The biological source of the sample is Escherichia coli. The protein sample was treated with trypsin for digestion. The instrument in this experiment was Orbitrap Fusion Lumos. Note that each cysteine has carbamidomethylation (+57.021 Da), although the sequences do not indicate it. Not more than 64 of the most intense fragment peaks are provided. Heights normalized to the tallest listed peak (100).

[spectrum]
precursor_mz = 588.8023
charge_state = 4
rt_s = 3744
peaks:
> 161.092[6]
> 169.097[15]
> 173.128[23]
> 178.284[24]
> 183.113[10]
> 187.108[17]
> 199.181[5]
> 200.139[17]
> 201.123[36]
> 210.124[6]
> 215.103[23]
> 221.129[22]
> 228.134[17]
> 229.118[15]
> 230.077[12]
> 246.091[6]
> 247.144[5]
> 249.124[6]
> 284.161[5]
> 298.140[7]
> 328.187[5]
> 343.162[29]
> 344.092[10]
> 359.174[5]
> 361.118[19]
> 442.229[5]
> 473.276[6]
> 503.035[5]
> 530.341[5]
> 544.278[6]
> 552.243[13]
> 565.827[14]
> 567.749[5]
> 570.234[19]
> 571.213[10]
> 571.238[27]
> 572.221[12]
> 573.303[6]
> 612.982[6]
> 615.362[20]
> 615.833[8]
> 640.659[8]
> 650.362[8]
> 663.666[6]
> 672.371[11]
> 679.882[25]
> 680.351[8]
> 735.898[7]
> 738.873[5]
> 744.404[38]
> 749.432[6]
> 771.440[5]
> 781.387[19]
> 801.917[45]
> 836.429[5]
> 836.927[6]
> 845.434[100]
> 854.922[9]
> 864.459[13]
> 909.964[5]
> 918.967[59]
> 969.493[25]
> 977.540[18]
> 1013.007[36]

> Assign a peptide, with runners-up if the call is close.
VDLSTFSDEEVMRLAENLRK (confidence 0.99)

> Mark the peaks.
| m/z | ion |
|---|---|
| 845.434 | y14 2+ |
| 918.967 | y15 2+ |
| 801.917 | y13 2+ |
| 744.404 | y12 2+ |
| 201.123 | int(LS) |
| 1013.007 | y17 2+ |
| 679.882 | y11 2+ |
| 969.493 | y16 2+ |
| 173.128 | int(LS-CO) |
| 215.103 | b2 |
| 221.129 | int(TF-CO) |
| 615.362 | y10 2+ |
| 187.108 | a2 |
| 228.134 | int(NL) |
| 200.139 | y3-NH3 2+ |
| 229.118 | int(DL) |
| 565.827 | y9 2+ |
| 183.113 | int(LS-H2O) |
| 836.927 | y14-NH3 2+ |
| 612.982 | y15 3+ |
| 249.124 | int(TF) |
| 836.429 | y14-H2O 2+ |
| 328.187 | b3 |
| 530.341 | y4 |
| 909.964 | y15-H2O 2+ |

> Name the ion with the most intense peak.
That peak, m/z 845.434, is y14 2+: the last 14 residues (SDEEVMRLAENLRK), charge 2+.

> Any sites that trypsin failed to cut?
Missed cleavages: 2; C-terminal to R13 and R19.

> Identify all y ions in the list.
y4, y9, y10, y11, y12, y13, y14, y15, y16 and y17.